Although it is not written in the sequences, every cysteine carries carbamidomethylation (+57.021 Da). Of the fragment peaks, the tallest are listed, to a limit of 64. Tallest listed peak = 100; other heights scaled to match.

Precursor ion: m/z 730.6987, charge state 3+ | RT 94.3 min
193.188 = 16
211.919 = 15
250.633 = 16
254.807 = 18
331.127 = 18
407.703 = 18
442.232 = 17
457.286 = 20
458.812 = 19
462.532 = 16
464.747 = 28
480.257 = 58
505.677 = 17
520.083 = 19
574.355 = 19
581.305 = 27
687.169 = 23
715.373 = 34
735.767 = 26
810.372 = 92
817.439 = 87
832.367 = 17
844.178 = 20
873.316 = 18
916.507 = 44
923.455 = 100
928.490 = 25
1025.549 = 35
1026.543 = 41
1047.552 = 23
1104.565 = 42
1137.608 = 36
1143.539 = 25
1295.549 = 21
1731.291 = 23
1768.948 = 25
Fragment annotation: {"y5": 574.355, "y7 +NE": 817.439, "y8 +V": 916.507, "y9 +M": 1047.552, "y10 +G": 1104.565, "b5": 480.257, "b6 +T": 581.305, "b9 +GGD": 810.372, "b10 +I": 923.455, "b12 +YG": 1143.539}
Best match: VGSHVTGGDIYGMVNENSLIK [90%]
Molecular formula: C94H152N26O32S
Calculated mass: 2189.0787 Da
Cleavages seen: 9 of 20
Measured neutral mass: 2189.074 Da

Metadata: Sample source (organism): Sparus aurata. Recorded for this sample: material: liver; trial: net handling; time: 45 days. Enzymatic digestion was performed using trypsin. Data acquired on Q Exactive.